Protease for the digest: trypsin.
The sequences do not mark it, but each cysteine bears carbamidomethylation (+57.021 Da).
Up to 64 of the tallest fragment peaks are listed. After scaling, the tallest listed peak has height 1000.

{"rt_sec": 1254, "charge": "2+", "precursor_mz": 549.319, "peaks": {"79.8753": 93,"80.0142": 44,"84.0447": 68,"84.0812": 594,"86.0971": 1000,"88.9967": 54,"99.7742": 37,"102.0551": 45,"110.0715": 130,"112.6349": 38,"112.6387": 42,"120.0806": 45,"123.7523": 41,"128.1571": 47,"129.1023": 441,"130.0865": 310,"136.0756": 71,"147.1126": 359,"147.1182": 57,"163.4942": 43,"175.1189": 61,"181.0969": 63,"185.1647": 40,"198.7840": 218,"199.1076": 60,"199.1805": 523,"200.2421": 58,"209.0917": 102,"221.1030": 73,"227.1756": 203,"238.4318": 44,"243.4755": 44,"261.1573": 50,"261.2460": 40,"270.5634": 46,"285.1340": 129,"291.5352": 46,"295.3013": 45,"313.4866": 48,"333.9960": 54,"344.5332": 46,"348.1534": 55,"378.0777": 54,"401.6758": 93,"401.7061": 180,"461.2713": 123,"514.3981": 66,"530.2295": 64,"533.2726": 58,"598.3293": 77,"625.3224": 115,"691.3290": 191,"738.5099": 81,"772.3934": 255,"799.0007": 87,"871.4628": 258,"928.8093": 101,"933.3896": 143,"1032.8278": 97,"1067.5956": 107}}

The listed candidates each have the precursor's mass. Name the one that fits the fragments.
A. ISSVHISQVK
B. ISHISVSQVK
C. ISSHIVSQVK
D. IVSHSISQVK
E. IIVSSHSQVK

The answer is IIVSSHSQVK, option E. Number of matched b and y ions: 2 for A, 2 for B, 2 for C, 2 for D and 6 for E.

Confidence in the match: 99%
What each peak is:
Q-NH3 immonium	84.0447
K-NH3 immonium	84.0812
L/I immonium	86.0971
H immonium	110.0715
y1-H2O	129.1023
y1-NH3	130.0865
y1	147.1126
a2	199.1805
b2	227.1756
y4	461.2713
y5	598.3293
y7	772.3934
y8	871.4628